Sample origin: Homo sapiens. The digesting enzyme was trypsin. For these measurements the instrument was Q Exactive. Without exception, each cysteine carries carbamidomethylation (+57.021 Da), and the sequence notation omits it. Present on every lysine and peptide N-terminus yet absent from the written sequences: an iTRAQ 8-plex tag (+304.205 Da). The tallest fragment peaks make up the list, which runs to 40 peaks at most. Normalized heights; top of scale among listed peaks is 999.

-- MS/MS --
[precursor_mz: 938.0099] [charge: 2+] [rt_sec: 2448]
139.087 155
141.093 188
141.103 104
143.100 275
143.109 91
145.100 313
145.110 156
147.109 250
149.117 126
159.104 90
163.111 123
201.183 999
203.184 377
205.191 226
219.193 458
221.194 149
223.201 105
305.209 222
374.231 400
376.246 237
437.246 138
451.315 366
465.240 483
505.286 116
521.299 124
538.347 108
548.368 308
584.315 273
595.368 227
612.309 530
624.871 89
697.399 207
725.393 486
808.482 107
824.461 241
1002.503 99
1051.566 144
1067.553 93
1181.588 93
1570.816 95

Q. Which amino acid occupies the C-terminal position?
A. Lysine, written K.

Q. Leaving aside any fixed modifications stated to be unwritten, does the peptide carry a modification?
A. No modifications to list.

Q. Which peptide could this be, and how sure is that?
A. CFIVGADNVGSK
Assignment confidence: almost certain, 99%
Competing matches: none in contention

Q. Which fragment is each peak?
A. {"y1": 451.315, "y2": 538.347, "y3": 595.368, "y5": 808.482, "y8": 1051.566, "b1": 465.240, "b2": 612.309, "b3": 725.393, "b4": 824.461, "b7": 1067.553, "b8": 1181.588, "a1": 437.246, "a2": 584.315, "a3": 697.399, "cleaved tag": 305.209}